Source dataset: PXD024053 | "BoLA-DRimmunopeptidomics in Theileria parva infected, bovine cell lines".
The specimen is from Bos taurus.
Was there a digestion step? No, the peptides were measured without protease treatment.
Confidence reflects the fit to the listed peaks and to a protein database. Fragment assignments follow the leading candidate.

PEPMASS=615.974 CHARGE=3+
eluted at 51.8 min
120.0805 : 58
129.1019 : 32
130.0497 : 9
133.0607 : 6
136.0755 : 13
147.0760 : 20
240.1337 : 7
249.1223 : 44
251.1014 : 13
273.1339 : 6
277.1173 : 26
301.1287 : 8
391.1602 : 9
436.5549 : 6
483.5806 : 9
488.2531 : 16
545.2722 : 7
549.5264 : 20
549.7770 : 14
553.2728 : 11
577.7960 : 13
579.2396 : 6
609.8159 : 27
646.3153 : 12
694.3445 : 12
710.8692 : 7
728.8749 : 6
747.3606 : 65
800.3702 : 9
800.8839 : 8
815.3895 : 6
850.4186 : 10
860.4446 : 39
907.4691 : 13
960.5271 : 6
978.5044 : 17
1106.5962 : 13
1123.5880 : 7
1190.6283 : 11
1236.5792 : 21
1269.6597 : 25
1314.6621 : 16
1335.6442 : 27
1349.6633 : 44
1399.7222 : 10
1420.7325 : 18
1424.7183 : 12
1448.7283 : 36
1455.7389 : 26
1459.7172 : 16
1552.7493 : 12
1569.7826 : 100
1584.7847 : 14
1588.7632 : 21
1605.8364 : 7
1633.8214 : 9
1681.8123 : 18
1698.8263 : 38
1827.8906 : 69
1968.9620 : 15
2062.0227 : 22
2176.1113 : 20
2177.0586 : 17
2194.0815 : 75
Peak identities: 1569.7826: y12; 120.0805: imm. F; 249.1223: a2; 1698.8263: y13; 277.1173: b2; 1455.7389: y11; 1269.6597: y10; 147.0760: y1; 1681.8123: b13-H2O; 978.5044: y8; 488.2531: y4; 1106.5962: y9; 907.4691: y7; 136.0755: imm. Y; 1552.7493: y12-NH3; 850.4186: b13++; 391.1602: b3; 130.0497: y1-NH3
Candidates:
#1 FENWYKAYQKPMIQ (99%)
Share of listed intensity explained: 36%; Backbone bonds with an ion: 9 of 13; From protein: Beta-glucuronidase (GUSB, A3KMY8); Protein positions: 525-538; Species: Bos taurus; Neutral mass: 1844.900 Da